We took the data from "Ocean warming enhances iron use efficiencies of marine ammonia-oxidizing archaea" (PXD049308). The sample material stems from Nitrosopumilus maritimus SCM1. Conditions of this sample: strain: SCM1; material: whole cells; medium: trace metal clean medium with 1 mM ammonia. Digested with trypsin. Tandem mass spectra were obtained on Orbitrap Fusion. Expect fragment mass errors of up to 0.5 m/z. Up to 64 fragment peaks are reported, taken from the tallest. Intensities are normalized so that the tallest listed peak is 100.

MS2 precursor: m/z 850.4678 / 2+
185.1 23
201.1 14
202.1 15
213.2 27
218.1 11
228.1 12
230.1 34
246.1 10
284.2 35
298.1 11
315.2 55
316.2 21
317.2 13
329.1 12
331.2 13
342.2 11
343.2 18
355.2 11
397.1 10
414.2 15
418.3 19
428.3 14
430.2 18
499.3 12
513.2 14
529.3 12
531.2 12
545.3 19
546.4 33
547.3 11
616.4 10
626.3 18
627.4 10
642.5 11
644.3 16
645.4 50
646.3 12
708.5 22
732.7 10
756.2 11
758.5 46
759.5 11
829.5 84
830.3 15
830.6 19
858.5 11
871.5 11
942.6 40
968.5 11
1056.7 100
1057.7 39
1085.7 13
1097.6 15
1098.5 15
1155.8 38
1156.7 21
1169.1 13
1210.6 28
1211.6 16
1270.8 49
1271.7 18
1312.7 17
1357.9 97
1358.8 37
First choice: GGDISDVNLAIVQSIAK, secure
Chemical formula: C73H126N20O26
Calculated mass: 1698.9152 Da
Intensity explained: 66%
Bond coverage: 13 of 16
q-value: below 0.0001
Source protein: Pre-mRNA processing ribonucleoprotein, binding domain protein (Nmar_1391, A9A3M5)
Residues: 213-229
Annotation: 201.1 is y2-NH3 | 202.1 is a3 | 218.1 is y2 | 230.1 is b3 | 315.2 is a4 | 331.2 is y3 | 343.2 is b4 | 418.3 is y4 | 430.2 is b5 | 529.3 is y5-NH3 | 545.3 is b6 | 546.4 is y5 | 547.3 is y5 M+1 | 616.4 is a7 | 626.3 is b7-H2O | 644.3 is b7 | 645.4 is y6 | 646.3 is y6 M+1 | 758.5 is y7 | 759.5 is y7 M+1 | 829.5 is y8 | 871.5 is b9 | 942.6 is y9 | 1056.7 is y10 | 1057.7 is y10 M+1 | 1155.8 is y11 | 1156.7 is y11 M+1 | 1270.8 is y12 | 1271.7 is y12 M+1 | 1357.9 is y13 | 1358.8 is y13 M+1